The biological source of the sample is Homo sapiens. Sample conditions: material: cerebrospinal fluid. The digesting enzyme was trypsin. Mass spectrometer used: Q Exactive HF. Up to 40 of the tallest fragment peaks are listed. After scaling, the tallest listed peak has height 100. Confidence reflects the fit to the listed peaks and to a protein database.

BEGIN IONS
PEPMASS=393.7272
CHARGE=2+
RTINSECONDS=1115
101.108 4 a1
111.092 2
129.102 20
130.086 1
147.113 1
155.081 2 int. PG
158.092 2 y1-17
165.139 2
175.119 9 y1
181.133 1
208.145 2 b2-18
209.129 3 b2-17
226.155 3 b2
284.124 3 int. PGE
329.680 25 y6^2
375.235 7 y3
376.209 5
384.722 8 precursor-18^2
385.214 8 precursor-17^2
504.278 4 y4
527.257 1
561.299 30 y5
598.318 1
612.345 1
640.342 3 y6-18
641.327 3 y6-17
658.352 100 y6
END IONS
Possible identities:
1. KPGESLR	firm, 99%
Precursor error: +0.4 ppm
Share of listed intensity explained: 86%
Cleavages seen: 5 of 6
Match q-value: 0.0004
From protein: Immunoglobulin heavy variable 5-10-1 (IGHV5-10-1, A0A0J9YXX1)
Organism: Homo sapiens
Measured neutral mass: 785.440 Da